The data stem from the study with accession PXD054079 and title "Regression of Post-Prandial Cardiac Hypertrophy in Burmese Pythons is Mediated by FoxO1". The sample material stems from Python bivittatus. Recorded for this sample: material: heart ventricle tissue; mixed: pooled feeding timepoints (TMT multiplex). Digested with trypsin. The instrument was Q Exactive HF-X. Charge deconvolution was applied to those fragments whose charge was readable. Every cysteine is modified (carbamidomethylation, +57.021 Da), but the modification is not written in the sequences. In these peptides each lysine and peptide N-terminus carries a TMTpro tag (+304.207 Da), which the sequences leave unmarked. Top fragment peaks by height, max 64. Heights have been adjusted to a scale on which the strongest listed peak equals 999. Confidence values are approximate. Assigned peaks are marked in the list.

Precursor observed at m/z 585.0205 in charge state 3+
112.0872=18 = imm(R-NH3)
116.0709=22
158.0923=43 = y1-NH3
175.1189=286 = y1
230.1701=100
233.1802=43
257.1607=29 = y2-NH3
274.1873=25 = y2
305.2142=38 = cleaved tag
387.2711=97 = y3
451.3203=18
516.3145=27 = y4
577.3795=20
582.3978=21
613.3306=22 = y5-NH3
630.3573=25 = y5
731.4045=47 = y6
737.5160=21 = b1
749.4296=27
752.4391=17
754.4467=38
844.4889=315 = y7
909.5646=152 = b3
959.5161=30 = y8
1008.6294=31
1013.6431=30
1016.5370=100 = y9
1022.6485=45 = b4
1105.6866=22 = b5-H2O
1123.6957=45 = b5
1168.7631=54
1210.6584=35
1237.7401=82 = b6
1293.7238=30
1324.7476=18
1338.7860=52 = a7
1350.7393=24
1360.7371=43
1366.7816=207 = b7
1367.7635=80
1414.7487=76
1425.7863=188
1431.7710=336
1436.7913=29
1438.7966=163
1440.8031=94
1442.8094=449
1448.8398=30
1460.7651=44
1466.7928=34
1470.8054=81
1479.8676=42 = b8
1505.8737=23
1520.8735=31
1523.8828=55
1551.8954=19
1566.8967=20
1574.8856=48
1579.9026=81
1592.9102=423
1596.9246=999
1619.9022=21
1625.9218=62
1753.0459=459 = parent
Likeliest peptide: KGDITNELVR, 99%
Chemical formula: C64[13C]14H135N17[15N]4O23
Theoretical neutral mass: 1752.0391 Da
Precursor error: +0.3 ppm
Explained intensity: 36%
Backbone bonds with an ion: 9 of 9
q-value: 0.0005
Protein match: Tensin-1 isoform X1 (TNS1, A0A9F5IFA6)
Order not shown by the fragments: none